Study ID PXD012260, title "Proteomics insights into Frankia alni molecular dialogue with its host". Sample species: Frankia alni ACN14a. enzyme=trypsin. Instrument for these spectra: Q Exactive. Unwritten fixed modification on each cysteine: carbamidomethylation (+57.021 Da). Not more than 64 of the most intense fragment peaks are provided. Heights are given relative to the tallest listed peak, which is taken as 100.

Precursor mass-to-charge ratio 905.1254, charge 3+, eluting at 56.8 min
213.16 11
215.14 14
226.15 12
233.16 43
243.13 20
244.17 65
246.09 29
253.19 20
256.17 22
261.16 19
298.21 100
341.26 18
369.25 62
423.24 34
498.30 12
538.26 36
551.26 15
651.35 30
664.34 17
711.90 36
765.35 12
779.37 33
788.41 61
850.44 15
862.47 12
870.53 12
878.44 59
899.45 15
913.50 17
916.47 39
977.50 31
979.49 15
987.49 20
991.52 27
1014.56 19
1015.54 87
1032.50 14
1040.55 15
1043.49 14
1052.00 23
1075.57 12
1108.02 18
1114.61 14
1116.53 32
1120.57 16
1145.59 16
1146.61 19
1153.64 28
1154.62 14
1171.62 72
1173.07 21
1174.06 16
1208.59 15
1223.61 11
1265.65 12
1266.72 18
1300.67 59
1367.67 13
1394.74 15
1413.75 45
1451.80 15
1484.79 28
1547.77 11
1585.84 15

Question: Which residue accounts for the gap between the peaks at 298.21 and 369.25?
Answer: Measured gap 71.04 versus residue mass 71.04: a match to alanine (A).

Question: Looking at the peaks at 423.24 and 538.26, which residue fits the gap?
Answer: The peaks are 115.02 apart, matching aspartate (D) with residue mass 115.03.

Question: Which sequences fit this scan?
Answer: ALLALEECNNTALEGVVQHIDFTR 0.99

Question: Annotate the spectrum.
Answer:
m/z 215.14: int. LE-28
m/z 243.13: int. LE
m/z 256.17: int. GVV
m/z 298.21: b3
m/z 341.26: a4
m/z 369.25: b4
m/z 423.24: y3
m/z 538.26: y4
m/z 651.35: y5
m/z 788.41: y6
m/z 850.44: y15^2+
m/z 899.45: p-17^3+
m/z 916.47: y7
m/z 987.49: y17^2+
m/z 1015.54: y8
m/z 1043.49: y18-17^2+
m/z 1052.00: y18^2+
m/z 1108.02: y19-17^2+
m/z 1114.61: y9
m/z 1116.53: y19^2+
m/z 1171.62: y10
m/z 1173.07: y20^2+
m/z 1208.59: y21^2+
m/z 1300.67: y11
m/z 1413.75: y12
m/z 1484.79: y13
m/z 1585.84: y14

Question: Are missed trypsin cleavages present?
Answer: Zero missed sites.

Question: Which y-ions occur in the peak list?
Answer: y3, y4, y5, y6, y7, y8, y9, y10, y11, y12, y13, y14, y15, y17, y18, y19, y20 and y21.